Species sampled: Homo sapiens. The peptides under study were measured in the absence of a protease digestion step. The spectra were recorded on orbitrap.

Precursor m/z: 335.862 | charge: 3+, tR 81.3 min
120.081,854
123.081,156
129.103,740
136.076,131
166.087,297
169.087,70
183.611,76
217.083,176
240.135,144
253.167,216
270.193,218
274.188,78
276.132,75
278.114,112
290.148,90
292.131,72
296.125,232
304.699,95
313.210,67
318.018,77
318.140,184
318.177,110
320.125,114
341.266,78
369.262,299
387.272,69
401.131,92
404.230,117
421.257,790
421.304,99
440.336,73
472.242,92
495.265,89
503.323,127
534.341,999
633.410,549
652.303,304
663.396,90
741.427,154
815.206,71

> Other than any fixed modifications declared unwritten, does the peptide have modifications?
No reportable modification.

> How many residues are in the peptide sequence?
8 amino acid residues.

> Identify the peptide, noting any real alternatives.
DEKVLRVF [confident]

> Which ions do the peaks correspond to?
y1 +F 166.087
y3 +RV 421.257
y4 +L 534.341
y5 +V 633.410
b4 472.242
b6 +LR 741.427
y3-NH3 404.230
a2 217.083
int(LR) 270.193
int(VLR) 369.262
imm(F) 120.081

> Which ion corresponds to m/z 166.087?
The ion at m/z 166.087 is y1, corresponding to the last residue (F), charge 1+.

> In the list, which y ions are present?
y1, y3, y4 and y5.

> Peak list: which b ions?
b4 and b6.